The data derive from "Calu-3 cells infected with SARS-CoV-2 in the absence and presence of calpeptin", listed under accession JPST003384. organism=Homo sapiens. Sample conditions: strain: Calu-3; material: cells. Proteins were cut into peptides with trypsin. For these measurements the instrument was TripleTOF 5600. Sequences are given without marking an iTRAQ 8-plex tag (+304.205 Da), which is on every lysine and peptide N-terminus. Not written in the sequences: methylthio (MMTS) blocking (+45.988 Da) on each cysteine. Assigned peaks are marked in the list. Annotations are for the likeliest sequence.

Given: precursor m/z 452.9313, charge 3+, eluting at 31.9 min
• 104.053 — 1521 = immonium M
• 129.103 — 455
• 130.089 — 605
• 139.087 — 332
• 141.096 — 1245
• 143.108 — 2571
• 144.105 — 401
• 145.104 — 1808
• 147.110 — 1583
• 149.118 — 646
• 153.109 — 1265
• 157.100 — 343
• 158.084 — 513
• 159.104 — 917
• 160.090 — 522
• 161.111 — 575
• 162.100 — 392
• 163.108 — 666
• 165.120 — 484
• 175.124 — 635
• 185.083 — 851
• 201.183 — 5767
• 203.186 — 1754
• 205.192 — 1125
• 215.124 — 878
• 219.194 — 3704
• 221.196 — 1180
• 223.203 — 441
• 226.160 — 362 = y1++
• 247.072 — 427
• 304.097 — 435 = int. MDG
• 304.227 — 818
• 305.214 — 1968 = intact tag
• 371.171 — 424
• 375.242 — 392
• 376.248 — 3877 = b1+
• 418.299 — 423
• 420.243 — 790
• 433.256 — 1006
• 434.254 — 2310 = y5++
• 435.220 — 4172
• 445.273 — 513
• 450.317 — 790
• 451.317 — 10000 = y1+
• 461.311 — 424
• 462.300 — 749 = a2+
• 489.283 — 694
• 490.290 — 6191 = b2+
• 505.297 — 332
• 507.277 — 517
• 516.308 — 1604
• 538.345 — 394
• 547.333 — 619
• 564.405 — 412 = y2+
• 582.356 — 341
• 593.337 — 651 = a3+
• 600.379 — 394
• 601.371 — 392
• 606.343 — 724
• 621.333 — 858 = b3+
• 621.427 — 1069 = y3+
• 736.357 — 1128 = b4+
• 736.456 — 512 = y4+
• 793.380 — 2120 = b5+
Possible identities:
#1 ANMDGLK (prob. 99%)
Formula: C44[13C]14H101N15[15N]2O17S | From protein: Signal recognition particle 14 kDa protein (SRP14, P37108) | Residues: 89-95 | Species: Homo sapiens | Measured neutral mass: 1355.772 Da | Order not shown by the fragments: none